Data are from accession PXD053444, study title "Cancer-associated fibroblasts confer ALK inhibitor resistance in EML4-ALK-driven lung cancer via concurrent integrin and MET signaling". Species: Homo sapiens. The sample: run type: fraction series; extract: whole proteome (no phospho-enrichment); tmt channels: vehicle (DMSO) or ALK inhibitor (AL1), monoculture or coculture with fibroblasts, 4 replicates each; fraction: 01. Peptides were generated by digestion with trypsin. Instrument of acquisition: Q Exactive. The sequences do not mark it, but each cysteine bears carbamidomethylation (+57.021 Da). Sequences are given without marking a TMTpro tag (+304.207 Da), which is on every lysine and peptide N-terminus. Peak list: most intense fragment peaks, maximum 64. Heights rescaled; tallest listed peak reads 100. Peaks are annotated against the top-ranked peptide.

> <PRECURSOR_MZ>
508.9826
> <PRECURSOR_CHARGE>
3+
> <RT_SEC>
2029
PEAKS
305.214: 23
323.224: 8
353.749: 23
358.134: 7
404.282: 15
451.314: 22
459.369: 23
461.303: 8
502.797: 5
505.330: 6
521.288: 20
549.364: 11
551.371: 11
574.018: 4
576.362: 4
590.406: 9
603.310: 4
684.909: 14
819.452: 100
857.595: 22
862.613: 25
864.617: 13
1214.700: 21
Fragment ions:
305.214,tag ion
353.749,y3 2+
404.282,b1
451.314,y1
505.330,b2
576.362,b3
819.452,b5
Sequences that fit: {"VTAQDVRK": "95%"}
Modified residues: only the fixed ones
Precursor mass error: -1.4 ppm
Backbone bonds with an ion: 5 of 7
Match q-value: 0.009
Order not shown by the fragments: Q4-D5, V6-R7